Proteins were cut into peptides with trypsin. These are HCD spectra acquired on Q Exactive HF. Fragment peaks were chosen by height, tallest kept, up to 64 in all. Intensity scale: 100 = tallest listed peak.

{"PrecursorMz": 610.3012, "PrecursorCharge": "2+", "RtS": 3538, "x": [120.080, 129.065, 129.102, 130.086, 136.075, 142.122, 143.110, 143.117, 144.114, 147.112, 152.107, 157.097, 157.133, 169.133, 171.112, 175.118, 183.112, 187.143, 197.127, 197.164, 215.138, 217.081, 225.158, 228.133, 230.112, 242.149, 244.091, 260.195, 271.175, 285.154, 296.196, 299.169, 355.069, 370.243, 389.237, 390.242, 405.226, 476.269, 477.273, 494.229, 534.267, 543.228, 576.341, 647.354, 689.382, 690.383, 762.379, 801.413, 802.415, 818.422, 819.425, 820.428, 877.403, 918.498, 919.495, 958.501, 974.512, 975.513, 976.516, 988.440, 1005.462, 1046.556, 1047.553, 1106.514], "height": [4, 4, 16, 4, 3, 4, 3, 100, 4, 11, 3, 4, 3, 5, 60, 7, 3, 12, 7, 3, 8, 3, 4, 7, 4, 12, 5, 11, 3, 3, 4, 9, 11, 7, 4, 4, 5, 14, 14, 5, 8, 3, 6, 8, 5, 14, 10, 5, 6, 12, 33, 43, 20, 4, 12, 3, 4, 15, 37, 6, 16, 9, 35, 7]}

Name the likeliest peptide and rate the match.
1. LTQDDLEMVR (confidence 0.99)

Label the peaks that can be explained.
175.118 = y1 +R | 405.226 = y3 +MV | 534.267 = y4 +E | 647.354 = y5 +L | 762.379 = y6 +D | 877.403 = y7 +D | 1005.462 = y8 +Q | 1106.514 = y9 +T | 215.138 = b2 +LT | 988.440 = y8-NH3 | 494.229 = y8-H2O++ | 197.127 = b2-H2O | 187.143 = a2

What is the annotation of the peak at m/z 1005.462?
That peak, m/z 1005.462, is y8: the last 8 residues (QDDLEMVR), charge 1+.